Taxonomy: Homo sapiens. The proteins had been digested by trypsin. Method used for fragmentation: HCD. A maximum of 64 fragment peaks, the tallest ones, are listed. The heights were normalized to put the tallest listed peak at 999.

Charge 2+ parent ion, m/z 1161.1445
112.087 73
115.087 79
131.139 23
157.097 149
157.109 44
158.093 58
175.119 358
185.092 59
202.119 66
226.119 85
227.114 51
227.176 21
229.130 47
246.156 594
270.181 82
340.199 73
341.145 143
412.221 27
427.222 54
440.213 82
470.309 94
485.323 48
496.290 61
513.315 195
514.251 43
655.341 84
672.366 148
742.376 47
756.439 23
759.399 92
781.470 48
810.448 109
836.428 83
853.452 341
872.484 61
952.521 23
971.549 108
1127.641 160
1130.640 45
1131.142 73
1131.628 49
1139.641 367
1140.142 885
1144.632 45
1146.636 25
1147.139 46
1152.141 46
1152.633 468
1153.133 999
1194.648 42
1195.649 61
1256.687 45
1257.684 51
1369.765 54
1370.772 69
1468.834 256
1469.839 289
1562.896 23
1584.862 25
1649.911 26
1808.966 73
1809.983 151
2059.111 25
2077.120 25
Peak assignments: parent-NH3++ 13C at 1153.133, y2+ at 246.156, parent-NH3++ at 1152.633, y1+ at 175.119, b7+ at 853.452, y14+ 13C at 1469.839, y14+ at 1468.834, b4+ at 513.315, y11+ at 1127.641, y17+ 13C at 1809.983, b1+ at 157.097, y6+ at 672.366, internal PQD at 341.145, y9+ at 971.549, y7+ at 759.399, internal PQ at 226.119, y6-NH3+ at 655.341, b7-NH3+ at 836.428, b2+ at 270.181, internal PQDV at 440.213, y17+ at 1808.966, imm R-NH3 at 112.087, y13+ 13C at 1370.772, b4-NH3+ at 496.290, y8+ at 872.484, b10+ 13C at 1195.649, internal SP at 185.092, y1-NH3+ at 158.093, internal PSLE at 427.222, y13+ at 1369.765, y12+ 13C at 1257.684, a4+ at 485.323, y7-NH3+ at 742.376, y2-NH3+ at 229.130, parent-H2O++ at 1152.141, y12+ at 1256.687, y1-H2O+ at 157.109, b10+ at 1194.648, b15+ at 1649.911, b19-NH3+ at 2059.111, b8+ at 952.521, b14+ at 1562.896
Peptide matches: {"[Carbamyl]-LLSRPQDVLEGVVLSPSLEAR": "confident"}
Calculated mass: 2320.2751 Da
Cleavages seen: 13 of 20
Precursor neutral mass: 2320.274 Da
Stretches of unproven order: S3-R4, P5-D7, G11-V12, P16-E19